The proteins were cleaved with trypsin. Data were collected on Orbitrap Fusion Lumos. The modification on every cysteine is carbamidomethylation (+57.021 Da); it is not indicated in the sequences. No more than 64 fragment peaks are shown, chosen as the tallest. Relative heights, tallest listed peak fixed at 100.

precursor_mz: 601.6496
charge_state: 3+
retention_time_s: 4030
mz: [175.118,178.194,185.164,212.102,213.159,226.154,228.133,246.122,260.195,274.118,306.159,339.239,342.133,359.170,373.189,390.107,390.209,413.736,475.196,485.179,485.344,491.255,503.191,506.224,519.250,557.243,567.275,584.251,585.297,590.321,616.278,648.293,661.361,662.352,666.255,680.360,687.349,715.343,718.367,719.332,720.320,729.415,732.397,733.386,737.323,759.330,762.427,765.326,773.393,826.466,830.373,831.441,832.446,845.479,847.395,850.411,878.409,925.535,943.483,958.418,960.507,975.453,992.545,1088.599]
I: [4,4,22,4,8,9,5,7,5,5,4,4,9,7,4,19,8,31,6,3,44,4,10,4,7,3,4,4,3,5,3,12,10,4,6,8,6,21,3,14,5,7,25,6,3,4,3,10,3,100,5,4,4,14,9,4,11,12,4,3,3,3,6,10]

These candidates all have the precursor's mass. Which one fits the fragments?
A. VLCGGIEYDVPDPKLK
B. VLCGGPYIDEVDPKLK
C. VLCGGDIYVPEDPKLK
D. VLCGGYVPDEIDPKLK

C fits best.

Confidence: 99%
Assigned peaks:
m/z 185.164: a2
m/z 213.159: b2
m/z 226.154: int(PK)
m/z 260.195: y2
m/z 339.239: int(PKL)
m/z 373.189: b3
m/z 390.107: int(CGGD)
m/z 413.736: y7 2+
m/z 485.344: y4
m/z 567.275: int(PEDPK)
m/z 584.251: b6-H2O
m/z 680.360: int(PEDPKL)
m/z 687.349: a7
m/z 715.343: b7
m/z 729.415: y6
m/z 826.466: y7
m/z 850.411: a8
m/z 878.409: b8
m/z 925.535: y8
m/z 1088.599: y9